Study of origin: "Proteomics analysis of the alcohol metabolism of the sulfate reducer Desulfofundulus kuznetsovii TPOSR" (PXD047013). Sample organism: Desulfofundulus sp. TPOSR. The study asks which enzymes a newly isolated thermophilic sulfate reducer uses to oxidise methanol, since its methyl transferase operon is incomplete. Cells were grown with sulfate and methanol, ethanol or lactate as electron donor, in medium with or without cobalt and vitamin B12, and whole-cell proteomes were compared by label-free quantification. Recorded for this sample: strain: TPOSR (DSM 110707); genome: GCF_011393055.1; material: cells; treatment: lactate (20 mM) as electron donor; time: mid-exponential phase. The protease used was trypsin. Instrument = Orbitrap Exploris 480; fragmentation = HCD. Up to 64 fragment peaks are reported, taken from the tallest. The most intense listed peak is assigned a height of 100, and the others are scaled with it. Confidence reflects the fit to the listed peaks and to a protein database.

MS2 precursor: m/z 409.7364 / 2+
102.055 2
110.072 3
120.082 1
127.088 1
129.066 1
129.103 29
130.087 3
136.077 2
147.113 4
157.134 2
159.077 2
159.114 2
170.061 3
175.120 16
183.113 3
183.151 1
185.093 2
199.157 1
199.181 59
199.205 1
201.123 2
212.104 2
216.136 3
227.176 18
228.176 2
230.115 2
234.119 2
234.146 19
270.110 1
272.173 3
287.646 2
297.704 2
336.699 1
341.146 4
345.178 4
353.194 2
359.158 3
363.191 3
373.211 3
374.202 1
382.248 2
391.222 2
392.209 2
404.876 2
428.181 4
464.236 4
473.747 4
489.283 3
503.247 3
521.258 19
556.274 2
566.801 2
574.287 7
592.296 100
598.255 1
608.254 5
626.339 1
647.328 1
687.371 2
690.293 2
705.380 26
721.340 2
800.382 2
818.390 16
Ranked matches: {"LLAGTESK": "99%"}
Calculated monoisotopic mass: 817.4545 Da | Precursor error: +4.5 ppm | Backbone bonds with an ion: 7 of 7 | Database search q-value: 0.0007 | From protein: Glycerol-3-phosphate acyltransferase (plsY, A0A1M6HI56) | Residues: 181-188 | Neutral mass: 817.458 Da | Residues the ladder does not order: none
Ion assignments: 102.055 is immonium E | 129.066 is int AG | 129.103 is y1-H2O | 130.087 is y1-NH3 | 147.113 is y1 | 159.077 is int GT | 199.181 is a2 | 212.104 is int AGT-H2O | 216.136 is y2-H2O | 227.176 is b2 | 230.115 is int AGT | 234.146 is y2 | 287.646 is y6-H2O 2+ | 345.178 is y3-H2O | 353.194 is y7 2+ | 359.158 is int AGTE | 363.191 is y3 | 464.236 is y4 | 503.247 is y5-H2O | 521.258 is y5 | 574.287 is y6-H2O | 592.296 is y6 | 687.371 is y7-H2O | 705.380 is y7